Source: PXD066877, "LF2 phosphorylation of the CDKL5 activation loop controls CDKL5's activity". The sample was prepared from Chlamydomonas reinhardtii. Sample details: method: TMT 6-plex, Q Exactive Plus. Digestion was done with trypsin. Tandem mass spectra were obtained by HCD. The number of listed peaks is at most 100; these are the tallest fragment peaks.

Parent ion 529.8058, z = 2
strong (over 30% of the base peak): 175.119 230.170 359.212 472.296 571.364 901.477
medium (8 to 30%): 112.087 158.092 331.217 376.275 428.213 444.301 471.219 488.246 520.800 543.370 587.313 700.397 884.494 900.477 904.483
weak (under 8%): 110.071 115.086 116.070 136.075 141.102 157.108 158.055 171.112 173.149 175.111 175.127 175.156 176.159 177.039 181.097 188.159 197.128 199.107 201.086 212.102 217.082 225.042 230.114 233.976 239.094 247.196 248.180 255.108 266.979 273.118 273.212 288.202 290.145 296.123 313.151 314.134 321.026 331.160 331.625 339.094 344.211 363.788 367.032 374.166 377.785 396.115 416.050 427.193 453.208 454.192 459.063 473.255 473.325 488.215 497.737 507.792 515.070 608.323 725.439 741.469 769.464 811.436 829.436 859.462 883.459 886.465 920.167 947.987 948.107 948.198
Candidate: [+229.1629]-ELVPTDR - more likely than not
Observed mass: 1057.597 Da
What each peak is: 112.087 [imm. R-NH3], 157.108 [y1-H2O], 158.092 [y1-NH3], 171.112 [internal PT-CO], 175.119 [y1], 181.097 [internal PT-H2O], 197.128 [internal VP], 199.107 [internal PT], 217.082 [internal TD], 230.170 [whole tag], 273.118 [y2-NH3], 290.145 [y2], 296.123 [internal PTD-H2O], 314.134 [internal PTD], 331.217 [a1], 359.212 [b1], 374.166 [y3-NH3], 444.301 [a2], 471.219 [y4-NH3], 472.296 [b2], 488.246 [y4], 520.800 [p-H2O++], 543.370 [a3], 571.364 [b3], 587.313 [y5], 700.397 [y6], 741.469 [a5], 769.464 [b5], 884.494 [b6]